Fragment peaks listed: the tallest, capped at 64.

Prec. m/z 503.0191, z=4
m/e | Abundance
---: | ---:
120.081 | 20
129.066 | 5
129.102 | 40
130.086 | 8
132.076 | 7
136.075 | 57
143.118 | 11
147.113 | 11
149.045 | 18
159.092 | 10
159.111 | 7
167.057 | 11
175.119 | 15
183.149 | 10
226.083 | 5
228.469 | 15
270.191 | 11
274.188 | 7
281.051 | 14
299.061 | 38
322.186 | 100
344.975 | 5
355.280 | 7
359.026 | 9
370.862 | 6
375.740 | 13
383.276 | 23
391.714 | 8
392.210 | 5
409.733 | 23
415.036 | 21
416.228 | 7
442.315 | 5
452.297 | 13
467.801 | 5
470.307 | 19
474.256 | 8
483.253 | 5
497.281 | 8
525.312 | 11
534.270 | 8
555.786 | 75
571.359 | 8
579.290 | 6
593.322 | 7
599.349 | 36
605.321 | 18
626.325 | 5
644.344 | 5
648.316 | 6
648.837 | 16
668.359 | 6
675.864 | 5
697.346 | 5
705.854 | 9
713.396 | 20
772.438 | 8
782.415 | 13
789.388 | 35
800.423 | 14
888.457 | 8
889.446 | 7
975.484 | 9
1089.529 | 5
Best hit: RLISENSVYEKRPDFR
P(correct): 0.99
Runners-up: n/a
Mods: none; Theoretical neutral mass: 2008.0490 Da; Mass error: -0.9 ppm; Cleavages seen: 12 of 15; Protein: Chromatin assembly factor 1 subunit A (CHAF1A, Q13111); Protein positions: 800-815
Assignments: 175.119 -> y(1), 322.186 -> y(2), 534.270 -> y(4), 409.733 -> y(6)++, 474.256 -> y(7)++, 555.786 -> y(8)++, 370.862 -> y(8)+++, 605.321 -> y(9)++, 648.837 -> y(10)++, 705.854 -> y(11)++, 270.191 -> b(2), 383.276 -> b(3), 470.307 -> b(4), 599.349 -> b(5), 713.396 -> b(6), 800.423 -> b(7), 697.346 -> y(11)-NH3++, 452.297 -> b(4)-H2O, 782.415 -> b(7)-H2O, 391.714 -> b(7)-H2O++, 355.280 -> a(3), 442.315 -> a(4), 571.359 -> a(5), 497.281 -> internal KRPD, 120.081 -> Imm-F, 136.075 -> Imm-Y

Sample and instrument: The sample derives from Homo sapiens. Sample details: strain: HEK-293T; material: nuclear extract; extract: mNeonGreen-Trap immunoprecipitation. Proteins were digested with trypsin. Fragmentation was carried out by HCD, with Orbitrap Exploris 480 as the instrument.